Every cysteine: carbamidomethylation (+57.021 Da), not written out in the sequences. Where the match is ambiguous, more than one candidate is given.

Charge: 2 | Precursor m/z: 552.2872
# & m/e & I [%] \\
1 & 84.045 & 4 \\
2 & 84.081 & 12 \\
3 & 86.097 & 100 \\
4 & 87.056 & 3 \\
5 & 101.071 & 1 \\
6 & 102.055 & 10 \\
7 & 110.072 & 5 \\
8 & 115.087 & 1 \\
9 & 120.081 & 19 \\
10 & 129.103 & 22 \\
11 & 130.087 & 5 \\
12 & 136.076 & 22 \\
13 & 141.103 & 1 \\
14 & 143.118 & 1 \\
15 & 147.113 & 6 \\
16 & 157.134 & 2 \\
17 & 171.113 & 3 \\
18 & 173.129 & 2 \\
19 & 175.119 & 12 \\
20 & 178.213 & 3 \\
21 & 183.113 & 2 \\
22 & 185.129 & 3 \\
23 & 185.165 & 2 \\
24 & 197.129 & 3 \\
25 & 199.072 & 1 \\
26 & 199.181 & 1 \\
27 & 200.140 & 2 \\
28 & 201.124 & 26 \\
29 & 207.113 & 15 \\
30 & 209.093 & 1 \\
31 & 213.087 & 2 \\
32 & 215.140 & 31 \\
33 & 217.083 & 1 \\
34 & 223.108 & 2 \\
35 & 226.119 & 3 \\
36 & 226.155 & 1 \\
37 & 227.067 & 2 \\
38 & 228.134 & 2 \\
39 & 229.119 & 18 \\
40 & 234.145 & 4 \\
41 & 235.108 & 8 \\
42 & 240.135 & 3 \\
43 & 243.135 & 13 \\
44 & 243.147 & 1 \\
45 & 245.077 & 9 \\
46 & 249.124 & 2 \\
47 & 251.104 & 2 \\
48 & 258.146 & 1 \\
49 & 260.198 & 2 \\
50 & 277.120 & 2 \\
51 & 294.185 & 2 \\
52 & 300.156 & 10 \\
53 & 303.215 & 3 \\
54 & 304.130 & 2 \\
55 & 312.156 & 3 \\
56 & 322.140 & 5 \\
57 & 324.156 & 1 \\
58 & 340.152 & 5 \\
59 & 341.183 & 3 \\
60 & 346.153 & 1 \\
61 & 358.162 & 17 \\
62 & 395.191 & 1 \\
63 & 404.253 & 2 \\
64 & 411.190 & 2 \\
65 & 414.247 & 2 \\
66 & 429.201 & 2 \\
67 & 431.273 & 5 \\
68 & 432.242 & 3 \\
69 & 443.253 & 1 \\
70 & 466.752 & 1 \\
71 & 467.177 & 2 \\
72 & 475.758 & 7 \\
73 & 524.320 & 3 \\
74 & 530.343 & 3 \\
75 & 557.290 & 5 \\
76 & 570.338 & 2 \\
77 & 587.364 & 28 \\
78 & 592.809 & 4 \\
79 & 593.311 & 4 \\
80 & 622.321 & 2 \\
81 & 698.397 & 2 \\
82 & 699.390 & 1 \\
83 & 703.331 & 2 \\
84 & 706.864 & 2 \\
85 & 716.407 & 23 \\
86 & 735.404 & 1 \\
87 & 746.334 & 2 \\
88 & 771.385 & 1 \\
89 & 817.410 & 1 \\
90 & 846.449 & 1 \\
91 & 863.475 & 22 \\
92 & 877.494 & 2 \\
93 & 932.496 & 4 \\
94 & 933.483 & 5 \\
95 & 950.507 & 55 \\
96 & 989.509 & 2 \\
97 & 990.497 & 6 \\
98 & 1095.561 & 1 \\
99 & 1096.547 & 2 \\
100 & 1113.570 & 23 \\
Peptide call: IDETN(deam)NIKR (confidence 90%) / IDETNN(deam)IKR (confidence 5%)
Too few site-determining ions to place the modification firmly.
Modifications: deamidation on N5; Calculated mass: 1102.5619 Da; Mass error: -1.8 ppm; Intensity explained: 31%; Bond coverage: 6 of 8; Neutral mass: 1102.560 Da; Stretches of unproven order: T4-N5, N6-I7
Peaks accounted for, taking the likeliest candidate:
E-18 immonium: 84.045
K-17 immonium: 84.081
L/I immonium: 86.097
N immonium: 87.056
E immonium: 102.055
y(1): 175.119
a(2): 201.124
b(2): 229.119
y(2): 303.215
b(3)-18: 340.152
b(3): 358.162
y(4): 530.343
y(8): 990.497

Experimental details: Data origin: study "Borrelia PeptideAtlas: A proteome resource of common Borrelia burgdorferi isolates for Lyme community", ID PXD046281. Source species: Borreliella burgdorferi. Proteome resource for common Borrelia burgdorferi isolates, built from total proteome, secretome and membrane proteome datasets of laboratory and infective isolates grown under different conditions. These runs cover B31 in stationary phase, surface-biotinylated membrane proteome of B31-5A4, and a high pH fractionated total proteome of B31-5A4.